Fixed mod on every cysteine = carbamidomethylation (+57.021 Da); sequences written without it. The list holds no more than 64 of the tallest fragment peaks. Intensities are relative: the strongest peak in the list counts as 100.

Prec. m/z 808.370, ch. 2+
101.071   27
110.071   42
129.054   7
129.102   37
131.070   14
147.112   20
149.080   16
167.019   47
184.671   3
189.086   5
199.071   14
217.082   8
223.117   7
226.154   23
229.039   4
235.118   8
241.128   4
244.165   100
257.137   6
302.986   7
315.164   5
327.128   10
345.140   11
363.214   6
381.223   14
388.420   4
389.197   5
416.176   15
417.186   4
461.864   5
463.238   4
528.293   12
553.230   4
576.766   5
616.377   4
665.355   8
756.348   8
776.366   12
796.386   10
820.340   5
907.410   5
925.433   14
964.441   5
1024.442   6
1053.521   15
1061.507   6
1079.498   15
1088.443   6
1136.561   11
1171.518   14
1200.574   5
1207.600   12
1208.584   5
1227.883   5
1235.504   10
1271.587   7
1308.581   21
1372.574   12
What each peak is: 147.112 is y1 +K, 244.165 is y2 +P, 381.223 is y3 +H, 528.293 is y4 +F, 665.355 is y5 +H, 796.386 is y6 +M, 925.433 is y7 +E, 1053.521 is y8 +K, 1200.574 is y9 +M(ox), 1271.587 is y10 +A, 217.082 is b2 +DT, 345.140 is b3 +Q, 416.176 is b4 +A, 820.340 is b7 +M(ox)KE, 1088.443 is b9 +MH, 1235.504 is b10 +F, 1372.574 is b11 +H, 129.102 is y1-H2O, 226.154 is y2-H2O, 363.214 is y3-H2O, 907.410 is y7-H2O, 1136.561 is y9-CH4SO, 1207.600 is y10-CH4SO, 199.071 is b2-H2O, 327.128 is b3-H2O, 756.348 is b7-CH4SO, 1024.442 is b9-CH4SO, 1171.518 is b10-CH4SO, 1308.581 is b11-CH4SO, 189.086 is a2, 776.366 is parent-CH4SO^2, 235.118 is int. HP, 553.230 is int. MHFH, 101.071 is immonium Q, 110.071 is immonium H
ID: DTQAM(ox)KEMHFHPK, 99%
Theoretical neutral mass: 1614.7283 Da | Explained intensity: 74% | Bonds covered: 11 of 12 | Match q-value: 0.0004 | From protein: Pyruvate carboxylase, mitochondrial (PC, P11498) | Location: 1091-1103 | Organism: Homo sapiens | Observed mass: 1614.725 Da | Residues whose order the peaks leave open: D1-T2

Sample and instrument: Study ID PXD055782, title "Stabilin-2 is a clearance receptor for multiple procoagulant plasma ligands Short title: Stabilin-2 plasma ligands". Derived from Homo sapiens. Experimental condition: material: cultured cells incubated with human plasma; treatment: human plasma and biotin (TurboID proximity labeling); extract: streptavidin pull-down of biotinylated proteins. Enzymatic digestion was performed using trypsin. The fragmentation method was HCD, and the measurements were made on Q Exactive.